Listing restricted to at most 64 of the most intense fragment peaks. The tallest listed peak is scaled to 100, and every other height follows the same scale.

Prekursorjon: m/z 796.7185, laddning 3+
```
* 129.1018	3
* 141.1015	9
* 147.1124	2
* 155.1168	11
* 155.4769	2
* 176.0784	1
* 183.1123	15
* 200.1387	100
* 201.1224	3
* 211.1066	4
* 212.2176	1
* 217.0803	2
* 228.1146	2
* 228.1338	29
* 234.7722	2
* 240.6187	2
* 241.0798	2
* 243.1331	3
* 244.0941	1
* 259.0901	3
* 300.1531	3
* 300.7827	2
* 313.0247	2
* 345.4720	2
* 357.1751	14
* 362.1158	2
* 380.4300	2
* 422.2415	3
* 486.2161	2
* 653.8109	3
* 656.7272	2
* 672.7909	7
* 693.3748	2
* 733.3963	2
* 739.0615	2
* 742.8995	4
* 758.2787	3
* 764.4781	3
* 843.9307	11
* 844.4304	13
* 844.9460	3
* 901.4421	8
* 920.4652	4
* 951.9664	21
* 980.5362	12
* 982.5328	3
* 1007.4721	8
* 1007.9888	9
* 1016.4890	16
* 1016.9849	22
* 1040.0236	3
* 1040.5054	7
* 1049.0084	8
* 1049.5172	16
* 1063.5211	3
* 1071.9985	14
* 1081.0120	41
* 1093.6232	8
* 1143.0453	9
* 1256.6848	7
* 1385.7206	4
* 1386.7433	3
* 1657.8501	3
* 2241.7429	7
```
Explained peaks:
200.1387: a2
1081.0120: y18(2+)
228.1338: b2
1016.9849: y17(2+) 13C
951.9664: y16(2+)
1049.5172: y18-CH4SO(2+) 13C
1016.4890: y17(2+)
183.1123: IS-H2O internal
357.1751: b3
1071.9985: y18-H2O(2+)
844.4304: y14(2+) 13C
980.5362: y8
843.9307: y14(2+)
1007.4721: y17-H2O(2+)
1093.6232: y9
1049.0084: y18-CH4SO(2+)
901.4421: y15(2+)
1256.6848: y10
1385.7206: y11
211.1066: b2-NH3
742.8995: y12(2+)
422.2415: y3
129.1018: y1-H2O
201.1224: IS internal
243.1331: IE internal
259.0901: EE internal
486.2161: b4
693.3748: y11(2+)
241.0798: EE-H2O internal
147.1124: y1
217.0803: TD internal
Leading candidate: NIEETDSDVEYISETKIM(ox)KK
Confidence: 99%
Runners-up: none in contention
Modifications: oxidation on M18; Mass error: -3.2 ppm; Protein: MORC family CW-type zinc finger protein 1 (MORC1, Q86VD1); Taxon: Homo sapiens; Observed mass: 2387.134 Da

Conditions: Source species: Homo sapiens. Proteins were proteolysed with trypsin. Peptides were fragmented with HCD.